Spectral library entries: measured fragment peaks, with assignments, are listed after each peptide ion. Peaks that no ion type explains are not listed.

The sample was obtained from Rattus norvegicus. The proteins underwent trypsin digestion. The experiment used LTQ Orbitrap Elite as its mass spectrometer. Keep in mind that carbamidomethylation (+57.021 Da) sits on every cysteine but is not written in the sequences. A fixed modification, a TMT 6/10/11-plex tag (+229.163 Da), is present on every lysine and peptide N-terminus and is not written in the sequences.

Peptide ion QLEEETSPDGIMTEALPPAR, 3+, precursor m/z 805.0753
104.053, 12 [imm(M)]
175.119, 24 [y1]
213.087, 20 [internal PD]
230.171, 33 [intact tag]
231.097, 8 [internal ET]
233.096, 5 [internal MT]
266.150, 8 [internal PPA]
270.109, 39 [internal PDG]
302.135, 11 [internal TEA]
326.182, 7 [y3-NH3]
343.208, 7 [y3]
358.229, 24 [b1]
383.193, 10 [internal PDGI]
423.234, 21 [y4-NH3]
440.262, 100 [y4]
471.312, 19 [b2]
553.349, 17 [y5]
600.354, 20 [b3]
624.386, 20 [y6]
729.405, 15 [b4]
753.434, 12 [y7]
854.475, 32 [y8]
858.444, 37 [b5]
941.490, 10 [b6-H2O]
959.486, 23 [b6]
985.514, 35 [y9]
1046.520, 37 [b7]
1315.618, 24 [b10]
Confidence: very strong

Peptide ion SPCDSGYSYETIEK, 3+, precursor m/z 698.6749
102.055, 5 [imm(E)]
136.076, 100 [imm(Y)]
187.144, 9 [internal TI-CO]
213.087, 4 [internal ET-H2O]
215.139, 3 [internal TI]
223.108, 17 [internal YS-CO]
230.170, 45 [intact tag]
231.097, 2 [internal ET]
233.092, 5 [internal YS-H2O]
251.102, 11 [internal YS]
265.118, 3 [internal YE-CO]
289.207, 3 [a1]
293.113, 4 [internal YE]
317.202, 14 [b1]
376.151, 4 [internal YET-H2O]
376.276, 42 [y1]
394.160, 2 [internal YET]
487.309, 7 [y2-H2O]
505.318, 60 [y2]
574.286, 6 [b3]
618.402, 20 [y3]
689.312, 21 [b4]
719.450, 23 [y4]
776.345, 11 [b5]
805.372, 3 [a6]
815.354, 5 [b6-H2O]
830.481, 6 [y5-H2O]
833.366, 40 [b6]
848.494, 11 [y5]
968.434, 10 [a7]
996.430, 17 [b7]
1011.553, 3 [y6]
1055.466, 4 [a8]
1065.451, 19 [b8-H2O]
1083.464, 13 [b8]
1098.593, 2 [y7]
1246.533, 3 [b9]
1375.565, 4 [b10]
1458.607, 5 [b11-H2O]
Confidence: very strong